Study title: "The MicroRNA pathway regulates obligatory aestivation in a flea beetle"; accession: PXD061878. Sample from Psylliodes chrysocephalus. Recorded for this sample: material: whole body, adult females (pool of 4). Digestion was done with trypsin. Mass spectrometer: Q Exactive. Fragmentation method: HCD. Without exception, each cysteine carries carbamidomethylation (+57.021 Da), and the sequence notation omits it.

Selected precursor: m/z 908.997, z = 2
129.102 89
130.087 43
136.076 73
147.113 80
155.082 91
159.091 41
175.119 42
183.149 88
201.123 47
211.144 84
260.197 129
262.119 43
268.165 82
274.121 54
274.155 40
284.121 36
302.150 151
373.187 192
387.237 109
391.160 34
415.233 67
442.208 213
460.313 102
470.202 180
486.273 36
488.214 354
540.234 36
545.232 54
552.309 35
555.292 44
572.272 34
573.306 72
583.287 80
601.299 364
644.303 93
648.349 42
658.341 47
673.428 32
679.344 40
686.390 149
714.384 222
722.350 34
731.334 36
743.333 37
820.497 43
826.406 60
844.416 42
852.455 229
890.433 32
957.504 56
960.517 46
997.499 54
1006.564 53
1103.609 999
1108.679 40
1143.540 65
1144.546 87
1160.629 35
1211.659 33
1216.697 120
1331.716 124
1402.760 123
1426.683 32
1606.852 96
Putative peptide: IPGFADIPGEFNVSILK [0.99]
Mods: none
Theoretical neutral mass: 1815.9771 Da
Intensity explained: 76%
Interpreted peaks:
129.102: y1-H2O
130.087: y1-NH3
147.113: y1
155.082: int PG
183.149: a2
201.123: int SI
211.144: b2
260.197: y2
262.119: int FN
268.165: b3
302.150: int PGF
373.187: int PGFA
387.237: a4
391.160: int EFN
415.233: b4
460.313: y4
486.273: b5
488.214: int PGFAD
545.232: int PGEFN
552.309: y10²⁺
573.306: a6
583.287: b6-H2O
601.299: b6
644.303: int PGEFNV
673.428: y6
686.390: a7
714.384: b7
820.497: y7
852.455: y16²⁺
997.499: b10
1006.564: y9
1103.609: y10
1216.697: y11
1331.716: y12
1402.760: y13
1426.683: b14-H2O
1606.852: y15